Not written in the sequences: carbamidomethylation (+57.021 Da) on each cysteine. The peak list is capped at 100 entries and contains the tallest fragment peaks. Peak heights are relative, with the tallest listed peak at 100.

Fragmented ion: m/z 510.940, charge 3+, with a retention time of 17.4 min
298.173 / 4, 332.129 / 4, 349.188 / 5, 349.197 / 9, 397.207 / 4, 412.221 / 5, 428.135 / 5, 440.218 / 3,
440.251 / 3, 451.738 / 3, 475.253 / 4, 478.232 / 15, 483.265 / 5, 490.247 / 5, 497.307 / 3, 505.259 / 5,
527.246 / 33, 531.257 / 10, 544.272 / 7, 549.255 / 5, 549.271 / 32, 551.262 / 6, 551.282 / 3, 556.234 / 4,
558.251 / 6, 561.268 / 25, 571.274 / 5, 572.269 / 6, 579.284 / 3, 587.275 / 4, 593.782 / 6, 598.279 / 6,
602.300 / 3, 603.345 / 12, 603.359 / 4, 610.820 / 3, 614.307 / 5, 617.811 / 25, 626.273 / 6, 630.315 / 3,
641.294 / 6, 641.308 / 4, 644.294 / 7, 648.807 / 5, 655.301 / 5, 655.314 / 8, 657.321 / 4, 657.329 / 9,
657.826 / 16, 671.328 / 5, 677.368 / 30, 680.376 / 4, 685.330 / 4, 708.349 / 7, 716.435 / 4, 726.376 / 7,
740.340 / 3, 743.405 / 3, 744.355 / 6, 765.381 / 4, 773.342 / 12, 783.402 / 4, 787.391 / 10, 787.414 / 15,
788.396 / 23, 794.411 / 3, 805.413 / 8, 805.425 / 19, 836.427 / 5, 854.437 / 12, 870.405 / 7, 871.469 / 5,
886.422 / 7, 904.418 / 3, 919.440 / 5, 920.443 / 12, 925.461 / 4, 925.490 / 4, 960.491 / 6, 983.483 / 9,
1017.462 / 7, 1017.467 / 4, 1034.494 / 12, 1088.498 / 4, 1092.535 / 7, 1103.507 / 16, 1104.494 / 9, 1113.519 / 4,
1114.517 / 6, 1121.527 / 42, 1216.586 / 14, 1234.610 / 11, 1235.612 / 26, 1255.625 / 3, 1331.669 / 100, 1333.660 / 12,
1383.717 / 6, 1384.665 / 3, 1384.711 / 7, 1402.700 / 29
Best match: KAPLSNDQKAEMAK
Match probability: 99%
Calculated monoisotopic mass: 1529.7872 Da; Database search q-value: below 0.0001
Peak labels: 349.188 = y(3) | 478.232 = y(4) | 549.271 = y(5) | 677.368 = y(6) | 805.425 = y(7) | 920.443 = y(8) | 1034.494 = y(9) | 1121.527 = y(10) | 561.268 = y(10)++ | 1234.610 = y(11) | 617.811 = y(11)++ | 1331.669 = y(12) | 1402.700 = y(13) | 497.307 = b(5) | 726.376 = b(7) | 854.437 = b(8) | 657.329 = b(12)++ | 531.257 = y(5)-H2O | 787.414 = y(7)-H2O | 788.396 = y(7)-NH3 | 1017.467 = y(9)-NH3 | 1103.507 = y(10)-H2O | 1104.494 = y(10)-NH3 | 1216.586 = y(11)-H2O | 657.826 = y(12)-NH3++ | 836.427 = b(8)-H2O | 505.259 = parent-NH3+++ | 332.129 = internal-AEM | 412.221 = internal-PLSN | 527.246 = internal-PLSND | 655.301 = internal-PLSNDQ

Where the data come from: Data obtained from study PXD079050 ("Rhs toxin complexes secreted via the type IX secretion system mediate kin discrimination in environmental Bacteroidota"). The sample was obtained from Chryseobacterium nematophagum. Protein digestion was performed with trypsin. The peptides were measured on timsTOF HT.